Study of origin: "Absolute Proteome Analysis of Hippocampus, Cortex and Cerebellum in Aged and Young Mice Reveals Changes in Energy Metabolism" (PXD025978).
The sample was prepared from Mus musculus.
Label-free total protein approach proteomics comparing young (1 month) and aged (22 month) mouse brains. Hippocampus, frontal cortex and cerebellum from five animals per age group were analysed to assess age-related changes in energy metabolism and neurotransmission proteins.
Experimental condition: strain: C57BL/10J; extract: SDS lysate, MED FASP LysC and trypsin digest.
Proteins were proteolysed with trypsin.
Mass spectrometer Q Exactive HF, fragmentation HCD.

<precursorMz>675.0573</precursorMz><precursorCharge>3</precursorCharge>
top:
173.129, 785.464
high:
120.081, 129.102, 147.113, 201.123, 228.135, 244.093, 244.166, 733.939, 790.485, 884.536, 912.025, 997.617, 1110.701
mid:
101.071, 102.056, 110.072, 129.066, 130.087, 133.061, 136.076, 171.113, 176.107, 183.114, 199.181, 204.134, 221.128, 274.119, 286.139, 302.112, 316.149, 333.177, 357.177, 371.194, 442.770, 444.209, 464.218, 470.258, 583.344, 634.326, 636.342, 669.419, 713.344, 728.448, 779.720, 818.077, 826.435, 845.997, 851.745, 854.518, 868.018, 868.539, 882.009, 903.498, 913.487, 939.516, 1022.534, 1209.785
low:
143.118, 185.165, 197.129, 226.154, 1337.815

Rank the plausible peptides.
{"SLDQIEQVILVGGATRVPK": "firm"}

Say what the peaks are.
a2 (173.13) | y8 (785.46) | b2 (201.12) | y9 (884.54) | y17(2+) (912.03) | y14(2+) (733.94) | y10 (997.62) | internal-DQ (244.09) | y1 (147.11) | y11 (1110.70) | y1-H2O (129.10) | y15(2+) (790.49) | internal-QV (228.14) | y2 (244.17) | internal-LDQ (357.18) | y1-NH3 (130.09) | y7 (728.45) | b3 (316.15) | b4 (444.21) | imm(Q) (101.07) | y13(2+) (669.42) | y16-NH3(2+) (846.00) | imm(E) (102.06) | b2-H2O (183.11) | y16(2+) (854.52) | internal-LDQI (470.26) | internal-GA (129.07) | internal-QIE (371.19) | y9(2+) (442.77) | y2-H2O (226.15) | internal-VP (197.13) | y13 (1337.82)

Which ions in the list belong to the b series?
b2, b3 and b4.